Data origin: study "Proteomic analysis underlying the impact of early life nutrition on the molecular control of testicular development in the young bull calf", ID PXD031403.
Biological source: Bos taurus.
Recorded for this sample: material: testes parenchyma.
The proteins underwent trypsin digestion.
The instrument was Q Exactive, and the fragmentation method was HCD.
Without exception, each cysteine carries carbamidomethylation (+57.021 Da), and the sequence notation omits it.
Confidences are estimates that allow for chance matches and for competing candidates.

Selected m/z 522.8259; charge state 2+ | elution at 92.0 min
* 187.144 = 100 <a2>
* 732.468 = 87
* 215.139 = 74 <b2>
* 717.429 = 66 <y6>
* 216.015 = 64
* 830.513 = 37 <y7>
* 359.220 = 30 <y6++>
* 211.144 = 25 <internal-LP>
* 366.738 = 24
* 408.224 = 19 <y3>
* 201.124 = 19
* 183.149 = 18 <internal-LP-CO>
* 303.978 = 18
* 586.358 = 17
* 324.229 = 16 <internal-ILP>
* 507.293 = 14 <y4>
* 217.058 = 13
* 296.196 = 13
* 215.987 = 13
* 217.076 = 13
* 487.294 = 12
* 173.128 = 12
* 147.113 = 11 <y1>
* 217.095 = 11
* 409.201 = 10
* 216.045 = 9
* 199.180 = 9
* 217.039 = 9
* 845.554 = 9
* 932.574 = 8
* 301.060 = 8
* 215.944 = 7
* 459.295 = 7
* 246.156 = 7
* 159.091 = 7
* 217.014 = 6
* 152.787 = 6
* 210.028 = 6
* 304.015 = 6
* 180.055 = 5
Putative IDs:
#1 TILPLVNFK (0.99)
Molecular formula: C51H85N11O12
Precursor mass error: -0.6 ppm
Backbone bonds with an ion: 5 of 8
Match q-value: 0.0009
Neutral mass: 1043.637 Da